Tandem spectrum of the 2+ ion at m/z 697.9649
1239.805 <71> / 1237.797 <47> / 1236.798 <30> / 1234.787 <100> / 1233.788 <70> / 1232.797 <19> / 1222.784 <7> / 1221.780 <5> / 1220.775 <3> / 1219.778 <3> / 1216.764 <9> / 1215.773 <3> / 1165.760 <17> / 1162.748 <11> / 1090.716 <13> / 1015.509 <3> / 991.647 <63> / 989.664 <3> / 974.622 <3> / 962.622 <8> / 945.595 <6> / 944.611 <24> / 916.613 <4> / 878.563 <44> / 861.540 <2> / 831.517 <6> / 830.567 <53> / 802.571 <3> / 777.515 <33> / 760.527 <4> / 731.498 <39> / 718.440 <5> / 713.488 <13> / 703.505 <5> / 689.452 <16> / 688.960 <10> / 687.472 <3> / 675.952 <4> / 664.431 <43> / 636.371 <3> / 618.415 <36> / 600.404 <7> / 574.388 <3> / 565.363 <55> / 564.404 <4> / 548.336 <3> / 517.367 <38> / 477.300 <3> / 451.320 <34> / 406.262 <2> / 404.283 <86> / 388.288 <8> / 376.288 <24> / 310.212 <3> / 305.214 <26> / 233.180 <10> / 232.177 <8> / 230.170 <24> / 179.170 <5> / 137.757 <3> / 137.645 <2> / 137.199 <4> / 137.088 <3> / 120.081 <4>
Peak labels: 305.214 is cleaved tag | 376.288 is a1 | 404.283 is b1 | 451.320 is y1 | 517.367 is b2 | 548.336 is y2-NH3 | 565.363 is y2 | 600.404 is b3-H2O | 618.415 is b3 | 664.431 is y3 | 688.960 is p-H2O++ | 689.452 is p-NH3++ | 703.505 is a4 | 713.488 is b4-H2O | 731.498 is b4 | 777.515 is y4 | 802.571 is a5 | 830.567 is b5 | 861.540 is y5-NH3 | 878.563 is y5 | 916.613 is a6 | 944.611 is b6 | 974.622 is y6-NH3 | 991.647 is y6
Best candidate: [+304.2071]-VLTLVNK[+304.2071] (confidence 0.99)
Modifications: a TMTpro tag on the N-terminus and a TMTpro tag on K7
Elemental formula: C52[13C]14H117N11[15N]4O16
Calculated mass: 1393.9154 Da
Precursor mass error: -0.1 ppm
Matched intensity: 55%
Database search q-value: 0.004
From protein: Dolichyl-diphosphooligosaccharide--protein glycosyltransferase subunit 1 (Rpn1, Q91YQ5)
Location: 483-489
Species: Mus musculus
Measured neutral mass: 1393.915 Da
Residues the ladder does not order: none

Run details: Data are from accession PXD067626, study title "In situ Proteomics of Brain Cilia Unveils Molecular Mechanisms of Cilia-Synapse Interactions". Species sampled: Mus musculus. Conditions of this sample: extract: streptavidin-enriched biotinylated proteins; fraction: fraction 11. enzyme=trypsin. The experiment used HCD for fragmentation.